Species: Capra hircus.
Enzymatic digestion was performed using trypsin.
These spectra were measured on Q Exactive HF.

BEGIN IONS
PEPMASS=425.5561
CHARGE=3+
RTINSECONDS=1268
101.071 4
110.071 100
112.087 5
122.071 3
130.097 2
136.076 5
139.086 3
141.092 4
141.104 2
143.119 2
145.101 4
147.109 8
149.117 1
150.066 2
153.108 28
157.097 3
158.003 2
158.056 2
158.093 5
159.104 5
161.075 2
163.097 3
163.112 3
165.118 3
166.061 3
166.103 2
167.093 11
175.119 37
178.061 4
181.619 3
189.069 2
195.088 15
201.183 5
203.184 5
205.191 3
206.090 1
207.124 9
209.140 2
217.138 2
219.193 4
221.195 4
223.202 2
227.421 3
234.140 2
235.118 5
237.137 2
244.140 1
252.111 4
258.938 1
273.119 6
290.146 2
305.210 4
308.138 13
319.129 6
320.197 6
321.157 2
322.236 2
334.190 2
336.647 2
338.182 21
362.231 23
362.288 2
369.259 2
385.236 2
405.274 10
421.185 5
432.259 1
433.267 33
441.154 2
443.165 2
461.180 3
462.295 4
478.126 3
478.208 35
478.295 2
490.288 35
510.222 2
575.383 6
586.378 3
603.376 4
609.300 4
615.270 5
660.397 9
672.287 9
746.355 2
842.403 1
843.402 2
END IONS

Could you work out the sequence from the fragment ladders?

For the precursor at m/z 425.5561 in charge state 3+, the neutral mass is 1273.646 Da.

y series read C-terminus first; origin at water plus a proton (19.018):
y1 175.119: +156.101 = R
y2 290.146: +115.027 = D
y3 421.185: +131.039 = M
y4 478.208: +57.023 = G
y5 615.270: +137.062 = H
y6 672.287: +57.017 = G
Last y ion to MH+: 602.37 = a gap of unknown composition

From a start of one proton (1.007), the b ions read from the N-terminal end:
b1 362.231: +361.224 = G with the terminal +304.21
b2 433.267: +71.036 = A
b3 490.288: +57.021 = G
b4 603.376: +113.088 = L/I
b5 660.397: +57.021 = G

The match is [iTRAQ8plex]-GAGLGHGMDR (calculated mass 1273.650 Da). The steps do not tell L from I, so the letters chosen there are not shown by the ladders.

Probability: 0.99
Peak identities:
  175.12 y1
  290.15 y2
  421.19 y3
  478.21 y4
  615.27 y5
  308.14 y5²⁺
  672.29 y6
  336.65 y6²⁺
  362.23 b1
  433.27 b2
  490.29 b3
  603.38 b4
  660.40 b5
  158.09 y1-NH3
  273.12 y2-NH3
  461.18 y4-NH3
  405.27 a2
  462.30 a3
  575.38 a4
  161.08 internal GM-CO
  167.09 internal GH-CO
  189.07 internal GM
  195.09 internal GH
  252.11 internal GHG
  441.15 internal HGMD
  110.07 imm. H
  112.09 imm. R-NH3
  305.21 intact tag